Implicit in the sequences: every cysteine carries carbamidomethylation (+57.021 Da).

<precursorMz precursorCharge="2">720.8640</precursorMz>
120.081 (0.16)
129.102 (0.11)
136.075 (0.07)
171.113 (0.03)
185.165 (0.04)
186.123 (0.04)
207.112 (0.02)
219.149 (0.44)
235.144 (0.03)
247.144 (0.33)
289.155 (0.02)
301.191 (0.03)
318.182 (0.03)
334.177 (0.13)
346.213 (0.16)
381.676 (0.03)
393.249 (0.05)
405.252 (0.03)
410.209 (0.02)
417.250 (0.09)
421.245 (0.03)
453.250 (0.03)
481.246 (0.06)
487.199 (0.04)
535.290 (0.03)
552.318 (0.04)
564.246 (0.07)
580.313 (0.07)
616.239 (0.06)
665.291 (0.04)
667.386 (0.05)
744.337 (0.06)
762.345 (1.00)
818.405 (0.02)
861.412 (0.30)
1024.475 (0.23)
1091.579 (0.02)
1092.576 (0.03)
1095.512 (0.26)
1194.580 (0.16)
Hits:
1) FVVAYVPTCQEK (prob. 0.99)
Modified residues: only the fixed ones; Formula: C66H101N15O19S; Share of listed intensity explained: 87%; Bonds covered: 7 of 11; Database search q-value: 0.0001; From protein: Peptidase S49 domain-containing protein (KIW84_010733, A0A9D4YPC1); Residues: 203-214; Residues the ladder does not order: F1-V2, C9-K12
Fragment ions: 762.345 -> y6; 219.149 -> a2; 247.144 -> b2; 861.412 -> y7; 1095.512 -> y9; 1024.475 -> y8; 120.081 -> imm. F; 1194.580 -> y10; 346.213 -> b3; 334.177 -> internal VAY; 129.102 -> y1-H2O; 417.250 -> b4; 136.075 -> imm. Y; 564.246 -> y4; 580.313 -> b5; 616.239 -> internal PTCQE; 744.337 -> y6-H2O; 487.199 -> internal PTCQ; 552.318 -> a5; 665.291 -> y5; 381.676 -> y6++; 171.113 -> internal VA

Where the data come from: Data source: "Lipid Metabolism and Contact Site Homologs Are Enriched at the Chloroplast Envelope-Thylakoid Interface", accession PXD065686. The sample originates from Lathyrus oleraceus. Recorded for this sample: material: chloroplast membrane fraction; extract: sucrose gradient membrane fraction, in-gel tryptic digest. The digest was prepared with trypsin. The peptides were measured on Orbitrap Eclipse.